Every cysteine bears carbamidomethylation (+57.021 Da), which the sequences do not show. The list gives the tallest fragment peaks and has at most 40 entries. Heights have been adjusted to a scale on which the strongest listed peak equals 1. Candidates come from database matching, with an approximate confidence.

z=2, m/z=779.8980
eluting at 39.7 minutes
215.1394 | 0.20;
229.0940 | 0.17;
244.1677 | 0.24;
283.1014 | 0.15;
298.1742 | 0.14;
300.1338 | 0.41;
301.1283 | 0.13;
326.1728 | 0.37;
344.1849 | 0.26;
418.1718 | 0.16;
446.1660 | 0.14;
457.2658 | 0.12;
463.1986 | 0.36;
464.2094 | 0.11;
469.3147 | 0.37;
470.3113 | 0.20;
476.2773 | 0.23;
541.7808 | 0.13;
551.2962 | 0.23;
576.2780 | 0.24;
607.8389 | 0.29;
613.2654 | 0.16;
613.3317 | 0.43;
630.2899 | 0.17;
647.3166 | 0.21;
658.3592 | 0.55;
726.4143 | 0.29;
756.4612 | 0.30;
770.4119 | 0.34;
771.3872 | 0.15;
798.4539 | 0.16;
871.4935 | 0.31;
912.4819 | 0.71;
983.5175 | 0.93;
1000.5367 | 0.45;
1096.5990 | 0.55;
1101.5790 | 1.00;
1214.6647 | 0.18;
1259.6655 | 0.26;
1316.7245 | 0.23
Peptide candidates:
* NNAYLAN[Deamidated]AIHEVTK (90%)
Theoretical neutral mass: 1557.7787 Da; Precursor error: +1.7 ppm; Intensity explained: 45%; Bonds covered: 8 of 13; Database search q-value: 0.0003; Precursor neutral mass: 1557.781 Da; Residues the ladder does not order: N7-A8, E11-K14
Assignments: b2 229.0940, b3-NH3 283.1014, b3 300.1338, b4-NH3 446.1660, b4 463.1986, y4 476.2773, b5 576.2780, y5 613.3317, b6-NH3 630.2899, b6 647.3166, y6 726.4143, precursor-NH3++ 771.3872, y8 912.4819, y9 983.5175, y10 1096.5990, y11 1259.6655

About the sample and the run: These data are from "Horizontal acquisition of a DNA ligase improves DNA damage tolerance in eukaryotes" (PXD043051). Organism of origin: Adineta vaga. Experimental condition: material: whole animal soluble protein extract. The digestion used trypsin. Instrument of acquisition: timsTOF Pro.